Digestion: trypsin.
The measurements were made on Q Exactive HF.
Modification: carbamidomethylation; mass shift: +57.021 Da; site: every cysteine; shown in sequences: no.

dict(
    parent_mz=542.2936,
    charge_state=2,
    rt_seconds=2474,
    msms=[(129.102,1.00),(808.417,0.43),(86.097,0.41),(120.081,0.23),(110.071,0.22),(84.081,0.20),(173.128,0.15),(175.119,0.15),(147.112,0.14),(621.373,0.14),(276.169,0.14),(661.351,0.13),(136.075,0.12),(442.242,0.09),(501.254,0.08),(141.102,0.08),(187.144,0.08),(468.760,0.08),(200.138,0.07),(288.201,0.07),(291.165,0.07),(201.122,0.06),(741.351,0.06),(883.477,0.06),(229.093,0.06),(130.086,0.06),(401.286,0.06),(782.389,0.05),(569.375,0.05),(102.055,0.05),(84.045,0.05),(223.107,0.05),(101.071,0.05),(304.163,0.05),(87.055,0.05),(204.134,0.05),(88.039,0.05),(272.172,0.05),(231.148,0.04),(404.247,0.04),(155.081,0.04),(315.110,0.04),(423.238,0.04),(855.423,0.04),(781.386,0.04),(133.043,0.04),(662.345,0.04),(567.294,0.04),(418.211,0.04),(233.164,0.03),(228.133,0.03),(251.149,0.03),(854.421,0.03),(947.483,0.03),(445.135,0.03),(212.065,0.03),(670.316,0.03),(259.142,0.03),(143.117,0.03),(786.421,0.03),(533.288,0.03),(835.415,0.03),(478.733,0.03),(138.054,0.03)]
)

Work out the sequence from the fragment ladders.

A neutral mass of 1082.573 Da follows from the precursor at m/z 542.2936 with charge 2+.

y ladder, starting at 19.018 for water plus a proton, read from the C-terminus:
y1 147.112: +128.094 = K
y2 204.134: +57.022 = G
y3 291.165: +87.031 = S
y4 404.247: +113.082 = L/I
y5 533.288: +129.041 = E
y(n) 661.351: +128.063 = a gap that fits Q, or A + G (order open)
y(n) 808.417: +147.066 = F
Between the last y ion and the whole peptide (MH+): 275.16 = a gap that fits F + K (order open)

b series read N-terminus first; origin at a proton (1.007):
b2 276.169: +275.162 = a gap that fits F + K (order open)
b3 423.238: +147.069 = F

These steps get as far as (275.162 Da)F(128.063 Da)ELSGK, leaving the gaps open. Mass does not tell L from I, so L stands for either.

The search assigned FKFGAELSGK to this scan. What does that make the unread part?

275.162: FK, 275.163 by calculation
128.063: GA, 128.059 by calculation
Whole peptide: calculated 1082.576 Da, measured 1082.573.

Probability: 0.99
Annotated peaks:
| m/z | ion |
|---|---|
| 129.102 | y1-18 |
| 808.417 | y8 |
| 86.097 | imm(L/I) |
| 120.081 | imm(F) |
| 84.081 | imm(K-17) |
| 147.112 | y1 |
| 276.169 | b2 |
| 661.351 | y7 |
| 468.760 | y9^2+ |
| 291.165 | y3 |
| 130.086 | y1-17 |
| 102.055 | imm(E) |
| 84.045 | imm(E-18) |
| 204.134 | y2 |
| 404.247 | y4 |
| 423.238 | b3 |
| 259.142 | b2-17 |
| 533.288 | y5 |